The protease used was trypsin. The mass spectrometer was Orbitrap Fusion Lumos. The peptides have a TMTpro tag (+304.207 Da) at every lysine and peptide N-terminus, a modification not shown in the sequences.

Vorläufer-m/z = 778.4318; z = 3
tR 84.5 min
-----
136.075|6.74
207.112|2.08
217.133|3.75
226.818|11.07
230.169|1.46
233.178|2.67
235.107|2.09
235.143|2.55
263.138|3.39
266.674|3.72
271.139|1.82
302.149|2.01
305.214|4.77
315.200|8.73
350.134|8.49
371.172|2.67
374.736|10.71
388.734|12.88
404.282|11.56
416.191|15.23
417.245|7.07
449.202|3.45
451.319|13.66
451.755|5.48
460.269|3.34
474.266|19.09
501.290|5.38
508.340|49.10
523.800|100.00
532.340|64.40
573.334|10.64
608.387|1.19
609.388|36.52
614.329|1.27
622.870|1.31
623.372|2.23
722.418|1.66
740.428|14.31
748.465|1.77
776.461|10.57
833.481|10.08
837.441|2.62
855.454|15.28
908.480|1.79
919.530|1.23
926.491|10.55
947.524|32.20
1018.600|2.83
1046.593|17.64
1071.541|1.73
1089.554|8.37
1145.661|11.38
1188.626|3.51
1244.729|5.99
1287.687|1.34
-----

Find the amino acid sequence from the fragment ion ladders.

For precursor m/z 778.4318 and charge 3+: neutral mass 2332.274 Da.

y series, read from the C-terminus, starting from water plus a proton (19.018):
y1 451.319: +432.301 = K(+304.21)
y2 508.340: +57.021 = G
y3 609.388: +101.048 = T
y4 740.428: +131.040 = M
y5 855.454: +115.026 = D
y6 926.491: +71.037 = A
y7 1089.554: +163.063 = Y
y8 1188.626: +99.072 = V
y9 1287.687: +99.061 = V
Last y -> MH+ (whole peptide): 1045.59 = an unresolved gap

Starting from a proton (1.007), the b series reads from the N-terminus:
b1 404.282: +403.275 = V with the terminal +304.21
b2 532.340: +128.058 = Q
b4 776.461: +244.121 = perhaps F + P, or L/I + M (order unknown)
b5 833.481: +57.020 = G
b6 947.524: +114.043 = N
b7 1046.593: +99.069 = V
b8 1145.661: +99.068 = V
b9 1244.729: +99.068 = V

These singly charged ions give only part of the sequence: VQ{244.121}GNVVVYADMTGK.

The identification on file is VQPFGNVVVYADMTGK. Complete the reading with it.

244.121: PF, 244.121 by calculation
Its calculated mass is 2332.275 Da, and the precursor gives 2332.274.

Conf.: very high
Assigned peaks: 136.075 [imm(Y)]; 207.112 [internal-YA-CO]; 235.107 [internal-YA]; 235.143 [internal-VY-CO]; 263.138 [internal-VY]; 271.139 [internal-GNV]; 302.149 [internal-PFG]; 305.214 [cleaved tag]; 350.134 [internal-YAD]; 404.282 [b1]; 416.191 [internal-PFGN]; 449.202 [internal-VYAD]; 451.319 [y1]; 508.340 [y2]; 532.340 [b2]; 609.388 [y3]; 614.329 [internal-PFGNVV]; 722.418 [y4-H2O]; 740.428 [y4]; 748.465 [a4]; 776.461 [b4]; 833.481 [b5]; 837.441 [y5-H2O]; 855.454 [y5]; 908.480 [y6-H2O]; 919.530 [a6]; 926.491 [y6]; 947.524 [b6]; 1018.600 [a7]; 1046.593 [b7]; 1071.541 [y7-H2O]; 1089.554 [y7]; 1145.661 [b8]; 1188.626 [y8]; 1244.729 [b9]; 1287.687 [y9]